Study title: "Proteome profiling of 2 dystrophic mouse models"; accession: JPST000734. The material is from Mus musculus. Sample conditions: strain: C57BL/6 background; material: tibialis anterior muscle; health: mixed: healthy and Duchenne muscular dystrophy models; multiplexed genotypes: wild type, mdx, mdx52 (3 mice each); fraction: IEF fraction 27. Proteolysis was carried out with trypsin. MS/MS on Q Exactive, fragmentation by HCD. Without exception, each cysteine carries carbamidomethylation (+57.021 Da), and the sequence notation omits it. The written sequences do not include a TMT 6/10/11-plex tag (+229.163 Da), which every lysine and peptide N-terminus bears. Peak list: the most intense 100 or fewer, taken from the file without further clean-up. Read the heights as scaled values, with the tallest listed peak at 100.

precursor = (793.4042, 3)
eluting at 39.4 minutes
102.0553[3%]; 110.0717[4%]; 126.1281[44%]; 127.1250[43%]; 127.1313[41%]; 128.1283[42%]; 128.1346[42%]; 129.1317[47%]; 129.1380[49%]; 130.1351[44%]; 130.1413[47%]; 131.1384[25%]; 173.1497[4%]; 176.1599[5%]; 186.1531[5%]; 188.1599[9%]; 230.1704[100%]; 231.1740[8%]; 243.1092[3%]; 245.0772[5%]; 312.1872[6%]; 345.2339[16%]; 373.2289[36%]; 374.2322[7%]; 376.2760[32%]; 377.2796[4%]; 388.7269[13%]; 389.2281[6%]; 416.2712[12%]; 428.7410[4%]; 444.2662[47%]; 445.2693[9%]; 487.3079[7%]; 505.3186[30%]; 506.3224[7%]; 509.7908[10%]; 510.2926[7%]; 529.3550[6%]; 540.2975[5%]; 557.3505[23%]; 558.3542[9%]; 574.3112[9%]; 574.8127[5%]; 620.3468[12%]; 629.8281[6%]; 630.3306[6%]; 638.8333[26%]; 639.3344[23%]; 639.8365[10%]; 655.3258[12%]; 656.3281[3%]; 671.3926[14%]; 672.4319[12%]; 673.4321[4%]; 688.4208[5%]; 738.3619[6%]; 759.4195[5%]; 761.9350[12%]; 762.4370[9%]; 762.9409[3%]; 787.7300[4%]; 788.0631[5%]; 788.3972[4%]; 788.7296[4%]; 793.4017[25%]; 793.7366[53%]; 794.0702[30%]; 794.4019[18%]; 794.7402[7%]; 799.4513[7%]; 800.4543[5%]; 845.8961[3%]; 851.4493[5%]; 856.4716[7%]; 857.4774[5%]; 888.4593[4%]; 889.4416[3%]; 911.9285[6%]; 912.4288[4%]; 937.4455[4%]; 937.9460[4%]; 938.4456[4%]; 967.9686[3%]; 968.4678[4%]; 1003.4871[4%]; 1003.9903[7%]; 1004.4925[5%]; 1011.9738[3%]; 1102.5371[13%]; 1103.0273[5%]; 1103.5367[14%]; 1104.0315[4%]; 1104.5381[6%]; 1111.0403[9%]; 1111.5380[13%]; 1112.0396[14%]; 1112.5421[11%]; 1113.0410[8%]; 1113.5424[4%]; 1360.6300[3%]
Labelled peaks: 376.28 y1+ +K, 505.32 y2+ +E, 620.35 y3+ +D, 388.73 y4++ +R, 509.79 y6++ +LE, 574.31 y7++ +E, 638.83 y8++ +E, 967.97 y14++, 1003.49 y15++ +A, 373.23 b1+ +E(+14.02), 444.27 b2+ +A, 557.35 b3+ +I, 671.39 b4+ +N, 799.45 b5+ +Q, 856.47 b6+ +G, 1102.54 b8+ +MD, 1360.63 b10+ +EE, 937.45 b14++, 487.31 y2-H2O+, 759.42 y4-NH3+, 888.46 y5-NH3+, 629.83 y8-H2O++, 845.90 y12-NH3++, 345.23 a1+, 416.27 a2+, 529.36 a3+, 787.73 precursor-NH3+++, 793.40 precursor+++, 243.11 int NQ, 245.08 int DE, 102.06 immonium E, 230.17 tag ion, 126.13 reporter, 127.13 reporter, 127.13 reporter, 128.13 reporter, 128.13 reporter, 129.13 reporter, 129.14 reporter, 130.14 reporter, 130.14 reporter, 131.14 reporter, 231.17 tag ion 13C, 374.23 b1+ 13C, 377.28 y1+ 13C, 389.23 y4++ 13C, 445.27 b2+ 13C, 506.32 y2+ 13C, 510.29 y6++ 13C, 558.35 b3+ 13C, 574.81 y7++ 13C, 630.33 y8-H2O++ 13C, 639.33 y8++ 13C, 639.84 y8++ 13C2, 788.06 precursor-NH3+++ 13C, 788.40 precursor-NH3+++ 13C2, 788.73 precursor-NH3+++ 13C3, 793.74 precursor+++ 13C, 794.07 precursor+++ 13C2, 794.40 precursor+++ 13C3, 800.45 b5+ 13C, 857.48 b6+ 13C, 937.95 b14++ 13C, 938.45 b14++ 13C2, 968.47 y14++ 13C, 1003.99 y15++ 13C, 1004.49 y15++ 13C2, 1103.54 b8+ 13C, 1104.54 b8+ 13C2
Hits:
1) E(+14.02)AINQGMDEELERDEK, very likely, 90%
Modified residues: methylation on E1; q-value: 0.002; Species: Mus musculus; Observed mass: 2377.191 Da; Order taken from the database: M7-D8, L11-E12